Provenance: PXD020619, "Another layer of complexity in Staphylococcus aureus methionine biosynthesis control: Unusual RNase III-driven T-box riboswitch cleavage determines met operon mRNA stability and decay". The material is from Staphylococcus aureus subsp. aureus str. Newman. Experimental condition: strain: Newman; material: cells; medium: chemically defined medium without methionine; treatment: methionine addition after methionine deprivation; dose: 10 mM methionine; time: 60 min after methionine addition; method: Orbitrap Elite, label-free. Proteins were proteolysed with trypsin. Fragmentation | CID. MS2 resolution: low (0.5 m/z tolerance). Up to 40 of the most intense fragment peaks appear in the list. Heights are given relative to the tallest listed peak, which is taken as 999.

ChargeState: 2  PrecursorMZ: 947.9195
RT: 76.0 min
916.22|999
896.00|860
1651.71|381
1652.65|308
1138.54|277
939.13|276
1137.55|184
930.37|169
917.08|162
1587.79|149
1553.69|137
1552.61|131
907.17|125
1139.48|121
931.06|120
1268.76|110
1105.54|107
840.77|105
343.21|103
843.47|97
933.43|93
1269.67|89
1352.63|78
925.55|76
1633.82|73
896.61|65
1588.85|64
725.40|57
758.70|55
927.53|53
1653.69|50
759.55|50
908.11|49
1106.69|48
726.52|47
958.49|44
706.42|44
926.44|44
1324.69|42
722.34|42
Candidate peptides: {"[Carbamidomethyl]-GTYTM[Oxidation]YFDHYAEVPK": "moderate"}
Marked peaks:
343.21 → y3
706.42 → y6
840.77 → y13++
843.47 → y7
939.13 → prec-H2O++
958.49 → y8
1105.54 → y9
1106.69 → y9 13C
1268.76 → y10
1269.67 → y10 13C
1324.69 → a10
1352.63 → b10
1552.61 → b12
1553.69 → b12 13C
1633.82 → b13-H2O
1651.71 → b13
1652.65 → b13 13C